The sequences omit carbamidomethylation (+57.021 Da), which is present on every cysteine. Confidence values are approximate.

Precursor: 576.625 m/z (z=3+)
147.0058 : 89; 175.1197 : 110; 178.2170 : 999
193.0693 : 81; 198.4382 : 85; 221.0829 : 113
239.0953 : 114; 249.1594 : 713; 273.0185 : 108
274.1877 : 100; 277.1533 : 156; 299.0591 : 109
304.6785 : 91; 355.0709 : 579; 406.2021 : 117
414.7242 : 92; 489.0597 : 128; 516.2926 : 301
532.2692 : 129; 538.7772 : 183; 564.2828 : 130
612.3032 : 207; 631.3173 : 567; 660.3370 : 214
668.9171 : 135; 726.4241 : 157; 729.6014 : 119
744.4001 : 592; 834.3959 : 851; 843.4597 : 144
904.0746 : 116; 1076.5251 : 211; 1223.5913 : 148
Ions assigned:
- 175.1197: y1
- 274.1877: y2
- 532.2692: y4
- 660.3370: y5
- 834.3959: y7
- 1076.5251: y8
- 538.7772: y8^2+
- 1223.5913: y9
- 612.3032: y9^2+
- 277.1533: b2
- 406.2021: b3
- 249.1594: a2
Peptide matches:
1) YIEVFK(+114.04)SSQEEVR	near certain
Modifications: a diglycine remnant of ubiquitin on K6
Elemental formula: C76H118N20O26
Calculated mass: 1726.8526 Da
Intensity explained: 39%
Bonds covered: 9 of 12
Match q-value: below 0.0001
From protein: Heterogeneous nuclear ribonucleoprotein F (HNRNPF, P52597)
Residues: 180-192
Measured neutral mass: 1726.853 Da
Stretches of unproven order: Y1-I2

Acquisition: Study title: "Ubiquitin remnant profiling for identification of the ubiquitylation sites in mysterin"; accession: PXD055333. The sample material stems from Homo sapiens. Sample details: strain: HEK293T; material: cells; extract: K-ε-GG ubiquitin remnant peptide enrichment. The digesting enzyme was trypsin. Which instrument and fragmentation? Orbitrap Fusion Lumos and HCD.